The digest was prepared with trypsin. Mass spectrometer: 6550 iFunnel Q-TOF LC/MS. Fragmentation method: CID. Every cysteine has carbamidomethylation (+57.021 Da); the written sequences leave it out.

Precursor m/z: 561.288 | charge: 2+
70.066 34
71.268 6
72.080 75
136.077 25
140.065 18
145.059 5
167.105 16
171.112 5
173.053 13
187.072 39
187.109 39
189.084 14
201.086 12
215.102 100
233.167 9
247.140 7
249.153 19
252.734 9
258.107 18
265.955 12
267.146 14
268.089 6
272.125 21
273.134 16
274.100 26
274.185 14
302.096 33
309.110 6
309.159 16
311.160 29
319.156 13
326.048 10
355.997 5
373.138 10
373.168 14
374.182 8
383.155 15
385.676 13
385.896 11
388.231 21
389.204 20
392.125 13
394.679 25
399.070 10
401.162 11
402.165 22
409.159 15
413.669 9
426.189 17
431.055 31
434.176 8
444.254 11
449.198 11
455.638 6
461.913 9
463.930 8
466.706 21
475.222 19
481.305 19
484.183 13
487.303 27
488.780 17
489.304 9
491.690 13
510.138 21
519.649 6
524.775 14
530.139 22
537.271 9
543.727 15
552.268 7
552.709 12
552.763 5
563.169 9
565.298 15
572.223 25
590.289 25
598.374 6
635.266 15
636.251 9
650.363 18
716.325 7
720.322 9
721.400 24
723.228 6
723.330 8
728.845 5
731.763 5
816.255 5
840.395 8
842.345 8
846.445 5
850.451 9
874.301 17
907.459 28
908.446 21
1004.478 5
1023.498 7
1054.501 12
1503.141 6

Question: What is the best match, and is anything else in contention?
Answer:
1) VDGEAYVNVR - good

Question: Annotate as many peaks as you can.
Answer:
215.102  b2
72.080  imm V
187.109  a2
302.096  int DGE
907.459  y8
487.303  y4
136.077  imm Y
721.400  y6
272.125  b3
388.231  y3
258.107  int GEA
650.363  y5
383.155  b4-H2O
635.266  b6
274.185  y2
401.162  b4
373.138  int DGEA
850.451  y7
716.325  b7-H2O
552.268  precursor-H2O 2+
1004.478  y9-H2O
552.763  precursor-NH3 2+

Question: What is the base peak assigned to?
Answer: It is b2 at m/z 215.102: the first 2 residues (VD), charge 1+.

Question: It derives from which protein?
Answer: Activator of 90 kDa heat shock protein ATPase-1-like protein (L484_028032, W9SFX3, Morus notabilis), residues 66 to 75.

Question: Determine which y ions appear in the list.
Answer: y2, y3, y4, y5, y6, y7 and y8.